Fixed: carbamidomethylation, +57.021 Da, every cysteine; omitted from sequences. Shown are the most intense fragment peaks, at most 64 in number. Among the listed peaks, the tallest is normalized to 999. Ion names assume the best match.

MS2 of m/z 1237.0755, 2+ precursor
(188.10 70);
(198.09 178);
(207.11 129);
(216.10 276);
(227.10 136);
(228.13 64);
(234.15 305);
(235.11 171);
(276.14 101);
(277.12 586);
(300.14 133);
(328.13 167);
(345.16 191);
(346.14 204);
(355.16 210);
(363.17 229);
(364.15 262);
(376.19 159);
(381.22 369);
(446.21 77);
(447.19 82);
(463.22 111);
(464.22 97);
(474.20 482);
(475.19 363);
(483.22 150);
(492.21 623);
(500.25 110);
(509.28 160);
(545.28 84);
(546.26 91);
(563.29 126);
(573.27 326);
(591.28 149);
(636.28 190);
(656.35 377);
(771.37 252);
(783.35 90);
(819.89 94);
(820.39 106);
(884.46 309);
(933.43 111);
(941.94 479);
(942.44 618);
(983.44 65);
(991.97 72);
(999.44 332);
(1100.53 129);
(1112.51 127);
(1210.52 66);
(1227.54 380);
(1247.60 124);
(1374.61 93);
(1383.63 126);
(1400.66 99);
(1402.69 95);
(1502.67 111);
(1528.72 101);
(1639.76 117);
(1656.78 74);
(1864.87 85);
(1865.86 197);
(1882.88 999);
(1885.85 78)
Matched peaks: 234.15: y_2 +SK, 381.22: y_3 +F, 509.28: y_4 +Q, 656.35: y_5 +F, 771.37: y_6 +D, 884.46: y_7 +L, 1100.53: y_9 +TD, 1247.60: y_10 +F, 1400.66: y_11 +H[+15.9949], 1528.72: y_12 +Q, 1656.78: y_13 +Q, 1882.88: y_15 +PE, 941.94: y_15^2, 216.10: b_2 +QS, 363.17: b_3 +F, 492.21: b_4 +E, 591.28: b_5 +V, 1383.63: y_11-17, 1639.76: y_13-17, 819.89: y_13-18^2, 820.39: y_13-17^2, 1864.87: y_15-18, 1865.86: y_15-17, 933.43: y_15-17^2, 198.09: b_2-18, 345.16: b_3-18, 346.14: b_3-17, 474.20: b_4-18, 475.19: b_4-17, 573.27: b_5-18, 188.10: a_2, 464.22: a_4, 563.29: a_5, 207.11: internal SF-28, 227.10: internal PE, 235.11: internal SF, 276.14: internal FQ, 277.12: internal FE, 355.16: internal PEQ, 364.15: internal SFE, 376.19: internal FEV, 463.22: internal SFEV, 483.22: internal PEQQ, 636.28: internal PEQQH[+15.9949], 783.35: internal PEQQH[+15.9949]F, 942.44: y_15^2 M+1
Hits:
* QSFEVPEQQH[+15.9949]FTDLDFQFSK 90%
Calculated monoisotopic mass: 2472.1234 Da | Error: +5.3 ppm | Bond coverage: 15 of 19 | Protein match: Egg-specific protein (693022, Q17219) | Taxon: Bombyx mori | Precursor neutral mass: 2472.136 Da

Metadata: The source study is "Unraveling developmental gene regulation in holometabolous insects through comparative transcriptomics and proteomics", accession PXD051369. Material from Bombyx mori was analysed. The sample: material: whole animal; time: egg, freshly laid (white); stage: egg. The peptides result from digestion with trypsin. The spectra come from Orbitrap Exploris 480, and fragmentation was by HCD.